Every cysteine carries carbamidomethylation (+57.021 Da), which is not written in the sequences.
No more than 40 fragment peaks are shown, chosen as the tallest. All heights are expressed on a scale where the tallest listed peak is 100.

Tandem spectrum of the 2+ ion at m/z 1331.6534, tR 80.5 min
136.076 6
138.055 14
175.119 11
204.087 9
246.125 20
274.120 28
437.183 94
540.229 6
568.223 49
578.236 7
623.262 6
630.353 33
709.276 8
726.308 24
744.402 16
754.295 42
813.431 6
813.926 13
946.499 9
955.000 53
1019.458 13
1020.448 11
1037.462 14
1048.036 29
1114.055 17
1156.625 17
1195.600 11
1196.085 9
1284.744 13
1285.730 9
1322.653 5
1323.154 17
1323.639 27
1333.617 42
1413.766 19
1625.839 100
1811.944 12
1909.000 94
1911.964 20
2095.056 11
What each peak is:
mz,ion
175.12,y1 +R
630.35,y6
744.40,y7 +N
1156.63,y11
1413.77,y13 +EK
1625.84,y15 +PD
813.43,y15++
1811.94,y17 +SV
1909.00,y18 +P
955.00,y18++
2095.06,y19 +W
1048.04,y19++
274.12,b2 +CL
437.18,b3 +Y
568.22,b4 +M
754.30,b5 +W
1037.46,b8 +PSV
946.50,y18-NH3++
1019.46,b8-H2O
246.13,a2
540.23,a4
726.31,a5
1322.65,prec-H2O++
1323.15,prec-NH3++
578.24,int YMWP
136.08,immonium Y
Best candidate: CLYMWPSVPDEKGELLNPTGTVR
Est. probability: 99%
Molecular formula: C118H184N30O36S2
Share of listed intensity explained: 78%
Bonds covered: 11 of 22
From protein: Phosphatidylinositol 4,5-bisphosphate 3-kinase catalytic subunit delta isoform (PIK3CD, O00329)
Position in protein: 438-460
Organism: Homo sapiens
Measured neutral mass: 2661.292 Da

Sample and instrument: Organism(s): Homo sapiens. Recorded for this sample: extract: whole proteome; method: triplex SILAC (light/medium/heavy), basic reversed-phase fractionation, Q Exactive; silac mix: light lenalidomide 1 uM, medium lenalidomide 10 uM, heavy DMSO; fraction: 18. Protein digestion was performed with trypsin. Ion dissociation was performed by HCD.